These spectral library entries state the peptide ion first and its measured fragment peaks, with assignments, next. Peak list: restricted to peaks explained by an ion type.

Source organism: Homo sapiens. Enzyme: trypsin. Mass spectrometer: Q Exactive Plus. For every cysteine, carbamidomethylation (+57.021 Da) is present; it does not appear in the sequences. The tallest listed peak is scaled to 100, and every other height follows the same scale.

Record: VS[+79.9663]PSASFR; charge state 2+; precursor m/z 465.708
'120.08' '5' (imm(F))
'158.09' '5' (y1-17)
'169.10' '15' (b2-98)
'175.12' '24' (y1)
'267.07' '9' (b2)
'332.67' '12' (y6^2)
'367.18' '16' (y7-98^2)
'409.22' '23' (y3)
'416.72' '20' (precursor-98^2)
'480.26' '24' (y4)
'567.29' '100' (y5)
'664.34' '51' (y6)
Confidence: 0.99

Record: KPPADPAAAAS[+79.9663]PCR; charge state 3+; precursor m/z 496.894
'141.10' '4' (int(PA-28))
'143.08' '14' (int(AA))
'169.10' '14' (int(PA))
'175.12' '20' (y1)
'216.60' '10' (y3^2)
'226.15' '4' (b2)
'240.13' '8' (int(PAA))
'251.12' '26' (y4-98^2)
'266.15' '5' (int(PPA))
'284.12' '15' (int(PAD))
'286.63' '30' (y5-98^2)
'303.67' '20' (b6^2)
'335.15' '6' (y2)
'339.18' '10' (b7^2)
'374.70' '7' (b8^2)
'381.18' '51' (int(PPAD))
'394.25' '7' (b4)
'432.20' '78' (y3)
'491.26' '18' (b5-18)
'501.22' '35' (y4-98)
'509.27' '96' (b5)
'549.27' '18' (int(PPADPA))
'572.26' '100' (y5-98)
'606.33' '18' (b6)
'643.30' '73' (y6-98)
'677.36' '73' (b7)
'714.33' '72' (y7-98)
'748.40' '64' (b8)
Confidence: 0.99